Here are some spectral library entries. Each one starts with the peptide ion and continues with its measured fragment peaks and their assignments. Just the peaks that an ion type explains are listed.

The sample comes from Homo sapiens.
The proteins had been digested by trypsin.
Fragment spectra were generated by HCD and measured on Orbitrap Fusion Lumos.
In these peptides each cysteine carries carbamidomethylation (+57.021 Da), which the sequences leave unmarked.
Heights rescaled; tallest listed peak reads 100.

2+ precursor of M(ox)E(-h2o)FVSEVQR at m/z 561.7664
x 618.321 height 100 label y5
x 175.119 height 74 label y1
x 120.081 height 67 label imm. F
x 864.456 height 53 label y7
x 717.389 height 53 label y6
x 721.287 height 29 label b6
x 402.246 height 20 label y3
x 231.080 height 17 label a2
x 158.092 height 14 label y1-NH3
x 820.354 height 12 label b7
x 259.075 height 12 label b2
x 531.290 height 11 label y4
x 286.148 height 11 label y2-NH3
x 303.177 height 7 label y2
x 948.407 height 7 label b8
ID confidence: good, 90%